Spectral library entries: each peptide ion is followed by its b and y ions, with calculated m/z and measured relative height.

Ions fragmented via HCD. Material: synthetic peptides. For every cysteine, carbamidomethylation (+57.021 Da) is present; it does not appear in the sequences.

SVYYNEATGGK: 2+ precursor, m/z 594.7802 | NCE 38
147.113 154 y1
187.108 658 b2
204.134 258 y2
261.156 747 y3
350.171 91 b3
362.203 954 y4
433.241 650 y5
562.283 362 y6
676.326 999 y7
839.389 710 y8
985.426 53 b9
1002.453 516 y9

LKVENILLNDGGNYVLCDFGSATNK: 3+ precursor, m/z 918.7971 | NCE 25
147.113 53 y1
242.186 73 b2
261.156 116 y2
341.255 19 b3
362.203 173 y3
433.241 120 y4
470.297 29 b4
500.214 138 y9++
520.273 127 y5
556.756 181 y10++
577.294 317 y6
584.340 99 b5
605.346 8 b11++
606.290 51 y11++
633.856 18 b12++
687.822 43 y12++
690.878 176 b13++
697.424 212 b6
724.362 252 y7
772.409 402 b14++
801.865 12 y15++
810.508 217 b7
821.944 119 b15++
839.389 356 y8
878.486 22 b16++
916.399 39 y17++
923.592 179 b8
972.941 30 y18++
999.420 734 y9
1016.014 22 b18++
1029.484 18 y19++
1037.635 50 b9
1089.549 15 b19++
1112.504 999 y10
1152.662 41 b10
1209.684 13 b11
1211.573 299 y11
1266.705 34 b12
1374.636 61 y12
1380.748 90 b13
1543.812 45 b14
1642.880 36 b15

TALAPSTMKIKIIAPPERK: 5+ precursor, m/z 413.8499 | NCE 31
147.113 127 y1
152.111 35 y2++
173.092 407 b2
265.158 54 y4++
286.176 175 b3
303.214 67 y2
313.685 837 y5++
349.203 107 y6++
357.213 120 b4
405.745 43 y7++
419.253 15 b12+++
432.257 94 y3
462.287 46 y8++
475.299 13 y12+++
508.981 35 y13+++
526.335 39 y9++
529.309 906 y4
537.992 59 y14+++
570.343 152 y15+++
582.877 29 y10++
588.343 17 b17+++
594.022 25 y16+++
626.362 999 y5
628.376 78 b12++
642.346 18 b7
646.924 41 y11++
655.396 13 y18+++
697.399 418 y6
712.445 27 y12++
762.968 40 y13++
806.484 94 y14++
810.483 208 y7
855.011 18 y15++
923.567 78 y8
1051.662 31 y9
1164.746 13 y10

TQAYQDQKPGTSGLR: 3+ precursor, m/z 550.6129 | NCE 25
175.119 6 y1
230.114 238 b2
301.151 73 b3
344.193 46 y7++
345.224 4 y3
408.240 19 y8++
432.257 7 y4
472.270 42 y9++
482.230 4 b8++
529.783 54 y10++
590.326 11 y6
592.273 9 b5
593.812 94 y11++
675.344 263 y12++
687.378 185 y7
707.299 13 b6
710.863 999 y13++
774.892 26 y14++
815.473 13 y8
835.358 7 b7
943.532 12 y9
963.453 2 b8
1058.559 10 y10

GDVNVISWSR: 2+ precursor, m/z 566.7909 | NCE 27
173.056 28 b2
175.119 58 y1
262.151 54 y2
272.124 77 b3
386.167 141 b4
448.230 119 y3
485.235 244 b5
535.262 557 y4
598.320 51 b6
648.346 999 y5
747.415 245 y6
861.458 333 y7